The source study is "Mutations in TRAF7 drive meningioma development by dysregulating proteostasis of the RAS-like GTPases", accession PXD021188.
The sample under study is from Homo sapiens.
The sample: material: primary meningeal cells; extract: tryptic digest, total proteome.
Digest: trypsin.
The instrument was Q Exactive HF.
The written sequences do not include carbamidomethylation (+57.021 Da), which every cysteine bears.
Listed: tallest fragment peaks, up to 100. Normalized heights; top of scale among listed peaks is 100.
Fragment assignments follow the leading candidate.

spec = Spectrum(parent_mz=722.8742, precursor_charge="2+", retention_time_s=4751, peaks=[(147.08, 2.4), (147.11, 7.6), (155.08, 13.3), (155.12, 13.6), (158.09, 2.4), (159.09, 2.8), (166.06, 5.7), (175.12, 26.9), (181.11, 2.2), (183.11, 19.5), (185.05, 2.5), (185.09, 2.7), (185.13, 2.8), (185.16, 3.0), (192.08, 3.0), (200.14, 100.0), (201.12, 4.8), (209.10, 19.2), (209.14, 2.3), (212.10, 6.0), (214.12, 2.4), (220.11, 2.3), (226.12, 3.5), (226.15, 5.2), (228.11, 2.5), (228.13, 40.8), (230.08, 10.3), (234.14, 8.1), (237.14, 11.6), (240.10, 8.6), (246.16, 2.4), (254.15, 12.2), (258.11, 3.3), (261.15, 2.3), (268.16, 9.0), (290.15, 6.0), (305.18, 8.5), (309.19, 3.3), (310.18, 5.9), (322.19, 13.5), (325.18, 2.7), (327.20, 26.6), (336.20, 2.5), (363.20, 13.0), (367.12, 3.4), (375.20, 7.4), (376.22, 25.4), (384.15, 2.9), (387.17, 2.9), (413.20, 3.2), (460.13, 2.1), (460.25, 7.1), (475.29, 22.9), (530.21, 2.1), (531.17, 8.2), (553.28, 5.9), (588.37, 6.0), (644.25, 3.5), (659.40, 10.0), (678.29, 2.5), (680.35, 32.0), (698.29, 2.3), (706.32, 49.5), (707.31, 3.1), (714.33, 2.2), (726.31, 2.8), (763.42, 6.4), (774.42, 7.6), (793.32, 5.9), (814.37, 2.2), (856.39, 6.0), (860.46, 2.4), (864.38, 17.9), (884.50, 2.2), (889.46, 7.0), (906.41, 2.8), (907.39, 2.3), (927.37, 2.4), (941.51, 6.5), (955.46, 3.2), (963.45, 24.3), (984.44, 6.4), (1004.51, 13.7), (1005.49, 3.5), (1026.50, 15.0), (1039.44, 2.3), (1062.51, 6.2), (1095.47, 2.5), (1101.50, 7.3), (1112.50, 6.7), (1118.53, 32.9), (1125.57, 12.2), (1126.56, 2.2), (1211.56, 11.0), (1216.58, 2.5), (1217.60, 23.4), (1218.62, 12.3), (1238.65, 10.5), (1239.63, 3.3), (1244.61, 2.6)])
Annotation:
| m/z | ion |
|---|---|
| 147.11 | y1 |
| 200.14 | a2 |
| 228.13 | b2 |
| 234.14 | y2 |
| 305.18 | y3 |
| 309.19 | b3-H2O |
| 310.18 | b3-NH3 |
| 327.20 | b3 |
| 376.22 | y4 |
| 460.13 | int(NDDD) |
| 475.29 | y5 |
| 588.37 | y6 |
| 659.40 | y7 |
| 774.42 | y8 |
| 889.46 | y9 |
| 1004.51 | y10 |
| 1101.50 | y11-NH3 |
| 1118.53 | y11 |
| 1217.60 | y12 |
Ranked matches:
* NLVNDDDAIVAASK - probable, 90%
Mods: none | Explained intensity: 39% | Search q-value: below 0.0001 | From protein: Ubiquitin-protein ligase E3A (UBE3A, Q05086) | Location: 360-373 | Protein's organism: Homo sapiens | Precursor neutral mass: 1443.734 Da